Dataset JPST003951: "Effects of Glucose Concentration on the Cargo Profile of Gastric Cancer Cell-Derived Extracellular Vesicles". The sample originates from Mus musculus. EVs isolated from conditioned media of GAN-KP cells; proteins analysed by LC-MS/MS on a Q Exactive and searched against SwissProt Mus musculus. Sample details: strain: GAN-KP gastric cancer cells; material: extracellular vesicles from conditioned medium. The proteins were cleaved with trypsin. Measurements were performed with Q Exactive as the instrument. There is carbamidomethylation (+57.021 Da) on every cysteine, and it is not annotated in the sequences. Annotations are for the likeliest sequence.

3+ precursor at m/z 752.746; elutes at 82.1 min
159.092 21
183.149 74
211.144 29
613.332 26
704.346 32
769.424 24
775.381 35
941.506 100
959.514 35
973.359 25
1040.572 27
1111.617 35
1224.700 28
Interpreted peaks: int LP-28 = 183.15; int LP = 211.14; y(5) = 613.33; int PIGCYL = 704.35; y(7) = 769.42; y(9) = 941.51; y(10) = 1040.57; y(11) = 1111.62; y(12) = 1224.70
Candidates: {"SGLPIGCYLALAVTAVGHSLEK": "90%"}
PTMs: only the fixed ones | Theoretical neutral mass: 2255.1984 Da | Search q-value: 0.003 | Protein: Ectopic P granules protein 5 homolog (Epg5, Q80TA9) | Protein positions: 1009-1030 | Taxon: Mus musculus